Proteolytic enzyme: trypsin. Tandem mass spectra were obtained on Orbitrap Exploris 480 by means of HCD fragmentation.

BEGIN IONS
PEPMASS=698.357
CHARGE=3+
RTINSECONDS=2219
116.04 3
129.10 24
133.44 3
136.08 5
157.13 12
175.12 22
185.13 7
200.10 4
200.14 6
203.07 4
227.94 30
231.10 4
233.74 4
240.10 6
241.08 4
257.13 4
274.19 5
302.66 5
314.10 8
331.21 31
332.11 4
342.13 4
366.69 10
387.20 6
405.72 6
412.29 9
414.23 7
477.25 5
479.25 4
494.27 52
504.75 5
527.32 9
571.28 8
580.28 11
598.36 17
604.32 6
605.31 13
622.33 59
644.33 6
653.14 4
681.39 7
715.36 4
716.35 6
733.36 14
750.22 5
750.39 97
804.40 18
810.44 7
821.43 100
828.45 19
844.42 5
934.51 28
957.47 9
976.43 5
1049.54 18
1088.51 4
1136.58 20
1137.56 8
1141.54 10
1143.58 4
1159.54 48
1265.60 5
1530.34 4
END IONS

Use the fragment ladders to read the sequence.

The precursor ion at m/z 698.357 carries charge 3+, so its neutral mass is 2092.049 Da.

Stepping through the y ions from the C-terminus, beginning from water plus a proton (19.018):
y1 175.12: +156.10 = R
y2 274.19: +99.07 = V
y3 331.21: +57.02 = G
y4 494.27: +163.06 = Y
y5 622.33: +128.06 = Q
y6 750.39: +128.06 = Q
y7 821.43: +71.04 = A
y8 934.51: +113.08 = L/I
y9 1049.54: +115.03 = D
y10 1136.58: +87.04 = S
Mass difference, last y ion to MH+: 956.48 = an unassigned stretch

b ions in order from the N-terminus, measured from a proton (1.007):
b2 185.13: +184.12 = a gap, perhaps A + L/I
b4 412.29: +227.16 = a gap, perhaps K + V
b5 527.32: +115.03 = D
b6 598.36: +71.04 = A
b8 828.45: +230.09 = a gap, perhaps E + T, or M + V
b? 1159.54: +331.09 = an unassigned stretch

The complement of y 1136.58 lies 129.03 from b 828.45: E

What the steps support is [184.12][227.16]DA[230.09]ESDLAQQYGVR; they leave the rest open. Each L may be isoleucine.

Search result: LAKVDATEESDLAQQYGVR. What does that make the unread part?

184.12 Da is LA, whose residues add up to 184.121.
227.16 Da is KV, whose residues add up to 227.163.
230.09 Da is TE, whose residues add up to 230.090.
Its calculated mass is 2092.044 Da, and the precursor gives 2092.049.

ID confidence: almost certain
Interpreted peaks: 175.12 y1, 274.19 y2, 331.21 y3, 494.27 y4, 622.33 y5, 750.39 y6, 821.43 y7, 934.51 y8, 1049.54 y9, 1136.58 y10, 1265.60 y11, 185.13 b2, 412.29 b4, 527.32 b5, 598.36 b6, 828.45 b8, 957.47 b9, 479.25 b9++, 1159.54 b11, 580.28 b11++, 477.25 y4-NH3, 605.31 y5-NH3, 733.36 y6-NH3, 804.40 y7-NH3, 681.39 b7-H2O, 810.44 b8-H2O, 405.72 b8-H2O++, 1141.54 b11-H2O, 571.28 b11-H2O++, 157.13 a2, 200.10 int. AQ, 200.14 int. AK, 203.07 int. SD, 231.10 int. TE, 257.13 int. QQ, 314.10 int. ESD-H2O, 332.11 int. ESD, 414.23 int. AKVD, 136.08 Y immonium